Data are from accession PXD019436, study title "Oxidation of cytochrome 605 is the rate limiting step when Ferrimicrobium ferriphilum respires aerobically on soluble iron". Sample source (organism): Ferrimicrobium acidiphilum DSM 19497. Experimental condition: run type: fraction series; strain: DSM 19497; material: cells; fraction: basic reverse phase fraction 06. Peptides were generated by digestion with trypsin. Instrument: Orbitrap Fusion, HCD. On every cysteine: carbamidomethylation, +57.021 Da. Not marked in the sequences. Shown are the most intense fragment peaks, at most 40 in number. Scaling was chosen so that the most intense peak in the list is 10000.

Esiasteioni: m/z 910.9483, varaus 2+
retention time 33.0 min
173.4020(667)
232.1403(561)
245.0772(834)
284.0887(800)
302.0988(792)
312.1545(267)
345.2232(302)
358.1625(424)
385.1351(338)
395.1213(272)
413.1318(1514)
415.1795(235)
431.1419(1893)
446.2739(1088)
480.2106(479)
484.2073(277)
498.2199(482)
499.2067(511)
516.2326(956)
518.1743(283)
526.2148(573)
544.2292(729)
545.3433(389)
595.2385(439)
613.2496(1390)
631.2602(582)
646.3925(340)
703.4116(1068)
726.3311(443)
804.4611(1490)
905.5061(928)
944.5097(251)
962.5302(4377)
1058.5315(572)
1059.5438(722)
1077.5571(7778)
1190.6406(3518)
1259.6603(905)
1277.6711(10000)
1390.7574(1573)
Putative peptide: EGDEISIDGTTGTVTLGR (confidence 99%)
Formula: C74H125N21O32
Mass error: +1.2 ppm
Cleavages seen: 14 of 17
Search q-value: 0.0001
Source protein: Pyruvate, phosphate dikinase (ppdK, A0A0D8FS54)
Residues: 490-507
Neutral mass: 1819.882 Da
Stretches of unproven order: E1-D3, G17-R18
Peak assignments: 232.1403 [y2], 245.0772 [internal DE], 284.0887 [b3-H2O], 302.0988 [b3], 345.2232 [y3], 358.1625 [internal DEI], 413.1318 [b4-H2O], 431.1419 [b4], 446.2739 [y4], 516.2326 [a5], 526.2148 [b5-H2O], 544.2292 [b5], 545.3433 [y5], 613.2496 [b6-H2O], 631.2602 [b6], 646.3925 [y6], 703.4116 [y7], 726.3311 [b7-H2O], 804.4611 [y8], 905.5061 [y9], 944.5097 [y10-H2O], 962.5302 [y10], 1059.5438 [y11-H2O], 1077.5571 [y11], 1190.6406 [y12], 1259.6603 [y13-H2O], 1277.6711 [y13], 1390.7574 [y14]